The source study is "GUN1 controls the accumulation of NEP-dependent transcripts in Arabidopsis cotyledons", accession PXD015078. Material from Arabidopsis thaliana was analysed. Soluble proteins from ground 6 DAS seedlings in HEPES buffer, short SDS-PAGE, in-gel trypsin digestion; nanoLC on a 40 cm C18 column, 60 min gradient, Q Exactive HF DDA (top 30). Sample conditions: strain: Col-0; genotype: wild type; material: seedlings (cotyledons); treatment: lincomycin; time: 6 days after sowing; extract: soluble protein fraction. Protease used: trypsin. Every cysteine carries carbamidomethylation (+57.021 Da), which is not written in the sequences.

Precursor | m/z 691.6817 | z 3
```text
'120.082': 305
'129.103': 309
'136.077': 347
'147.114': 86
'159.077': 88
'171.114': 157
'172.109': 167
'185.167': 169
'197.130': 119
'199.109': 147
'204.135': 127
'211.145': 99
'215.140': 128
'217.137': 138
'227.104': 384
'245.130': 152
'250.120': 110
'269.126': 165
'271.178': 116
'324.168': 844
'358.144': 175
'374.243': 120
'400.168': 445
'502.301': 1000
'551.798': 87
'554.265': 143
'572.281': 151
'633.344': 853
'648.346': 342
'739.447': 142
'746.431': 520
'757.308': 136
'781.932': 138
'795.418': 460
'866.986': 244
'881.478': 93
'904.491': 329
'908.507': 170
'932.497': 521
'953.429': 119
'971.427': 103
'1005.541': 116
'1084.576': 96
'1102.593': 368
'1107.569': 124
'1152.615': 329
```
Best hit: GGPGMPEMLTPTSAIMGAGLGK (99%)
Chemical formula: C88H149N23O28S3 | Precursor mass error: +6.2 ppm | Matched intensity: 55%
Annotated peaks:
y1-H2O 129.103
y1 147.114
SA internal 159.077
GL internal 171.114
LT-H2O internal 197.130
TP internal 199.109
y2 204.135
LT internal 215.140
PE internal 227.104
b4 269.126
MPE internal 358.144
y4 374.243
b5 400.168
y6 502.301
y12++ 551.798
PEMLT internal 572.281
y7 633.344
y8 746.431
b8 757.308
y10 904.491
b10-H2O 953.429
b10 971.427
y11 1005.541
y12-H2O 1084.576
y12 1102.593